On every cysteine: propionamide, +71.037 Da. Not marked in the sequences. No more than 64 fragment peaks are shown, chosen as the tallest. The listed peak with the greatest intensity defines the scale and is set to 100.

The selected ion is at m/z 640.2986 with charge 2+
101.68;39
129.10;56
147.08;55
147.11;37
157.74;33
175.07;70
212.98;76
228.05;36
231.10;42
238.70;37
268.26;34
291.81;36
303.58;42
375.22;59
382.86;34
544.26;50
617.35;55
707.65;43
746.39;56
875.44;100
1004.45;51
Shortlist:
1) SSTEEEIEVEK - 99%
Chemical formula: C52H86N12O25
Calculated monoisotopic mass: 1278.5827 Da
Error: -0.0 ppm
Matched intensity: 61%
Taxon: Bos taurus
Peaks accounted for:
* 875.44 = y7
* 175.07 = b2
* 375.22 = y3
* 746.39 = y6
* 129.10 = y1-H2O
* 617.35 = y5
* 147.08 = a2
* 1004.45 = b9
* 544.26 = y9-H2O++
* 231.10 = internal-TE
* 147.11 = y1

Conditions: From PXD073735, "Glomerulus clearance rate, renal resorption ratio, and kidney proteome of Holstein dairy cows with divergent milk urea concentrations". Taxonomy: Bos taurus. Sample conditions: strain: German Holstein; material: kidney cortex and medulla; medium: total mixed ration, 15% crude protein. Digest: trypsin. These spectra were measured on Q Exactive HF.